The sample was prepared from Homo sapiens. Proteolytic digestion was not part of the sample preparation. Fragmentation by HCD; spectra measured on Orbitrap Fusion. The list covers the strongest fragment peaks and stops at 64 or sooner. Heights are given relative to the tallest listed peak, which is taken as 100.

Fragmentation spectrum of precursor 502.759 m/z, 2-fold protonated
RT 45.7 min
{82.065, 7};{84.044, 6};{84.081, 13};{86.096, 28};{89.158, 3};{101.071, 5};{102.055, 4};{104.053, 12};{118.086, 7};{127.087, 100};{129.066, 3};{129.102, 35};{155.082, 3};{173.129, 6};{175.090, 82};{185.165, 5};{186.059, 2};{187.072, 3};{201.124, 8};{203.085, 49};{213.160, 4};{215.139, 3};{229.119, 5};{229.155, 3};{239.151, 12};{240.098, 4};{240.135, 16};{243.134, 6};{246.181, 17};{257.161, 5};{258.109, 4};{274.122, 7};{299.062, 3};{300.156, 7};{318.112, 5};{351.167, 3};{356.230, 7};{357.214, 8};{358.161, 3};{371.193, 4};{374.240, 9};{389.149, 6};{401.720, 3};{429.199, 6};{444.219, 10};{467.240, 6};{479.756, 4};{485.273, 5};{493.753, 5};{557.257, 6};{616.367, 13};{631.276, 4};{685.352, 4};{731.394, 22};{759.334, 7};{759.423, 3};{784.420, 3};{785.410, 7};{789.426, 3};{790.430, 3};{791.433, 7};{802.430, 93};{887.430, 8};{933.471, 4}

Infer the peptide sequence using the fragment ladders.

With m/z 502.759 and charge 2+, the precursor has a neutral mass of 1003.503 Da.

y ladder from the C-terminus, baseline water + proton = 19.018:
y1 118.086: +99.068 = V
y2 246.181: +128.095 = K
y3 374.240: +128.059 = Q
y5 616.367: +242.127 = a gap that could be E + L/I, or K + N
y6 731.394: +115.027 = D
y7 802.430: +71.036 = A
y8 933.471: +131.041 = M
Between the last y ion and the whole peptide (MH+): 71.04 = A

b series, read from the N-terminus, beginning at a proton (1.007):
b2 203.085: +202.078 = a gap that could be A + M, or C + V, or D + S, or T + T
b3 274.122: +71.037 = A
b4 389.149: +115.027 = D
b6 631.276: +242.127 = a gap that could be E + L/I, or K + N
b7 759.334: +128.058 = Q
b8 887.430: +128.096 = K
Step from the final b ion to the whole peptide (MH+ - H2O): 99.07 = V

These singly charged ions give only part of the sequence: AMAD<gap 242.127>QKV.

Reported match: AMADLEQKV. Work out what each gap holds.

242.127 = LE (calculated 242.127)
The whole peptide comes to 1003.501 Da, against 1003.503 measured.

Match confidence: near certain, 99%
Interpreted peaks: 118.086 (y(1)); 246.181 (y(2)); 374.240 (y(3)); 616.367 (y(5)); 731.394 (y(6)); 802.430 (y(7)); 401.720 (y(7)(2+)); 933.471 (y(8)); 467.240 (y(8)(2+)); 203.085 (b(2)); 274.122 (b(3)); 389.149 (b(4)); 631.276 (b(6)); 759.334 (b(7)); 887.430 (b(8)); 444.219 (b(8)(2+)); 229.155 (y(2)-NH3); 356.230 (y(3)-H2O); 357.214 (y(3)-NH3); 485.273 (y(4)-H2O); 784.420 (y(7)-H2O); 785.410 (y(7)-NH3); 175.090 (a(2)); 493.753 (parent-H2O(2+)); 187.072 (internal-AD); 201.124 (internal-DL-CO); 215.139 (internal-LE-CO); 229.119 (internal-DL); 240.098 (internal-EQ-H2O); 243.134 (internal-LE); 257.161 (internal-QK); 258.109 (internal-EQ); 300.156 (internal-ADL); 318.112 (internal-MAD); 358.161 (internal-DLE); 371.193 (internal-LEQ); 429.199 (internal-ADLE); 84.044 (immonium E-H2O); 84.081 (immonium K-NH3); 86.096 (immonium L/I); 101.071 (immonium Q); 102.055 (immonium E); 104.053 (immonium M)